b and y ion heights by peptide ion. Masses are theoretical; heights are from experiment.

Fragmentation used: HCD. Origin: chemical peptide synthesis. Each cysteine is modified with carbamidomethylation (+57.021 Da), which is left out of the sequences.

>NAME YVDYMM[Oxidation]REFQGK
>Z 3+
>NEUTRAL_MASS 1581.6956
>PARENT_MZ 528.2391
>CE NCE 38
         m/e       I(rel)          ion
     147.113         60.0         y(1)
     204.134        100.0         y(2)
     240.134          6.0       y(4)++
     263.139         21.0         b(2)
     332.193         15.0         y(3)
     378.166         19.0         b(3)
     456.224          6.0       y(7)++
     479.261         18.0         y(4)
     521.744         16.0       y(8)++
     603.276         25.0       y(9)++
     608.304         14.0         y(5)
     660.789         36.0      y(10)++
     710.323         14.0      y(11)++
     764.405         16.0         y(6)
     911.440         12.0         y(7)
    1042.481         13.0         y(8)
$$$$

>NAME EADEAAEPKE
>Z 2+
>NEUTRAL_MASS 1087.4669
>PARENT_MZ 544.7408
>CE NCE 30
         m/e       I(rel)          ion
     201.087        100.0         b(2)
     316.114         54.0         b(3)
     445.157         16.0         b(4)
     516.194         12.0         b(5)
     573.288         25.0         y(5)
     644.325         75.0         y(6)
     773.368         31.0         y(7)
     888.395         94.0         y(8)
$$$$

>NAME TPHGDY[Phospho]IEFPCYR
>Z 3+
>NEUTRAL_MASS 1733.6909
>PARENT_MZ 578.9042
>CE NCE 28
         m/e       I(rel)          ion
     175.119          4.0         y(1)
     298.136         58.0       y(4)++
     338.182          3.0         y(2)
     371.671         15.0       y(5)++
     376.126          3.0       b(6)++
     497.189          5.0       b(8)++
     498.213         12.0         y(3)
     595.266        100.0         y(4)
     742.334         25.0         y(5)
     751.245         21.0         b(6)
     864.329         18.0         b(7)
     871.377         11.0         y(6)
     993.371         37.0         b(8)
    1140.440          8.0         b(9)
$$$$

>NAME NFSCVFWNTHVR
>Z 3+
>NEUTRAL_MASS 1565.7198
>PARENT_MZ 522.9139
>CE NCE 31
         m/e       I(rel)          ion
     175.119         23.0         y(1)
     206.127          2.0       y(3)++
     256.651          3.0       y(4)++
     262.119         34.0         b(2)
     274.187         15.0         y(2)
     313.672          4.0       y(5)++
     349.151          5.0         b(3)
     406.712         16.0       y(6)++
     411.246         21.0         y(3)
     480.246         47.0       y(7)++
     512.294         31.0         y(4)
     529.780         16.0       y(8)++
     609.795         19.0       y(9)++
     626.337         77.0         y(5)
     653.311         30.0      y(10)++
     726.846          3.0      y(11)++
     812.416         85.0         y(6)
     959.485        100.0         y(7)
    1058.553         31.0         y(8)
    1218.584          2.0         y(9)
$$$$

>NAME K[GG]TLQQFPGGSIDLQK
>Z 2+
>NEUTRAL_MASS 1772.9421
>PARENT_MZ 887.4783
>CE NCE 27
         m/e       I(rel)          ion
     147.113          7.0         y(1)
     275.171          8.0         y(2)
     344.193         11.0         b(2)
     388.255         11.0         y(3)
     457.277         17.0         b(3)
     503.282         11.0         y(4)
     585.336         12.0         b(4)
     616.366          4.0         y(5)
     703.398          4.0         y(6)
     713.394         14.0         b(5)
     750.396          2.0      b(13)++
     760.420          4.0         y(7)
     814.426          2.0      b(14)++
     817.441         10.0         y(8)
     860.462         41.0         b(6)
     914.494        100.0         y(9)
     957.515          2.0         b(7)
    1061.563         35.0        y(10)
    1189.621         13.0        y(11)
    1317.680          7.0        y(12)
    1386.701          6.0        b(12)
    1430.764         10.0        y(13)
    1531.812          4.0        y(14)
$$$$

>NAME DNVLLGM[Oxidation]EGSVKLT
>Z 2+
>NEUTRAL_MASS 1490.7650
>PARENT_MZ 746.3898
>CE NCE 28
         m/e       I(rel)          ion
     120.066          2.0         y(1)
     230.077         81.0         b(2)
     233.150         12.0         y(2)
     329.146        100.0         b(3)
     361.245         27.0         y(3)
     442.230         50.0         b(4)
     460.313          4.0         y(4)
     525.779          3.0      y(10)++
     547.345          4.0         y(5)
     555.314         15.0         b(5)
     582.321          4.0      y(11)++
     604.366          7.0         y(6)
     612.335          3.0         b(6)
     630.319          2.0      b(12)++
     631.855          2.0      y(12)++
     686.861          1.0      b(13)++
     733.409          5.0         y(7)
     759.371          3.0         b(7)
     880.444          6.0         y(8)
     888.413          2.0         b(8)
     937.466         60.0         y(9)
     945.435          2.0         b(9)
    1050.550         40.0        y(10)
    1131.535          3.0        b(11)
    1163.634         21.0        y(11)
    1262.702          2.0        y(12)
$$$$

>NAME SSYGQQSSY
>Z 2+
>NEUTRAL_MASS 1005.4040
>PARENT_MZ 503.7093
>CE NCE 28
         m/e       I(rel)          ion
     175.071         25.0         b(2)
     182.081        100.0         y(1)
     269.113         42.0         y(2)
     338.135          6.0         b(3)
     356.145          8.0         y(3)
     395.156          7.0         b(4)
     484.204          9.0         y(4)
     523.215         10.0         b(5)
     651.273         14.0         b(6)
     669.284          2.0         y(6)
     738.305          8.0         b(7)
     825.337          6.0         b(8)
     832.347          2.0         y(7)
$$$$

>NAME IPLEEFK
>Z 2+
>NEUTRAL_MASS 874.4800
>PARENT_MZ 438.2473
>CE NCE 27
         m/e       I(rel)          ion
     147.113          2.0         y(1)
     211.144          6.0         b(2)
     294.181          9.0         y(2)
     381.705        100.0       y(6)++
     423.224          2.0         y(3)
     552.266          9.0         y(4)
     582.313          1.0         b(5)
     665.350         18.0         y(5)
     762.403         44.0         y(6)
$$$$

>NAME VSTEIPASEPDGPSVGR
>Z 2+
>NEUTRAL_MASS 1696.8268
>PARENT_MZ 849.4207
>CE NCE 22
         m/e       I(rel)          ion
     232.140          4.0         y(2)
     417.198         20.0         b(4)
     530.282         35.0         b(5)
     572.315          5.0         y(6)
     584.783         21.0      y(12)++
     627.335          1.0         b(6)
     641.325          5.0      y(13)++
     698.372          2.0         b(7)
     756.370          2.0      y(15)++
     784.395         15.0         y(8)
     785.404          6.0         b(8)
     913.437          4.0         y(9)
     914.447          6.0         b(9)
    1000.469          4.0        y(10)
    1071.506          2.0        y(11)
    1168.559        100.0        y(12)
    1281.643          3.0        y(13)
$$$$

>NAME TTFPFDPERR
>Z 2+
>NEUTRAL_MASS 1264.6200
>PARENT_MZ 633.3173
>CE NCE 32
         m/e       I(rel)          ion
     175.119         39.0         y(1)
     203.103         17.0         b(2)
     331.220         23.0         y(2)
     350.171          3.0         b(3)
     447.224          4.0         b(4)
     458.735         54.0       y(7)++
     532.270         29.0       y(8)++
     557.315        100.0         y(4)
     582.793          4.0       y(9)++
     672.342          4.0         y(5)
     709.319         12.0         b(6)
     819.411          4.0         y(6)
     916.464         29.0         y(7)
     935.415          2.0         b(8)
    1063.532          5.0         y(8)
    1091.516          7.0         b(9)
$$$$

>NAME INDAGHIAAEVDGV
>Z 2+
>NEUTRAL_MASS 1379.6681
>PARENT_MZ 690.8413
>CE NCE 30
         m/e       I(rel)          ion
     118.086         28.0         y(1)
     175.108         56.0         y(2)
     228.134         20.0         b(2)
     290.135         37.0         y(3)
     343.161         10.0         b(3)
     389.203         13.0         y(4)
     432.222          7.0       b(9)++
     496.743         24.0      b(10)++
     518.246          5.0         y(5)
     603.791         11.0      b(12)++
     608.279         36.0         b(6)
     721.363         42.0         b(7)
     792.400         42.0         b(8)
     863.437         41.0         b(9)
     992.480        100.0        b(10)
    1091.548         45.0        b(11)
    1153.548         10.0        y(12)
    1206.575         30.0        b(12)
    1263.596         14.0        b(13)
$$$$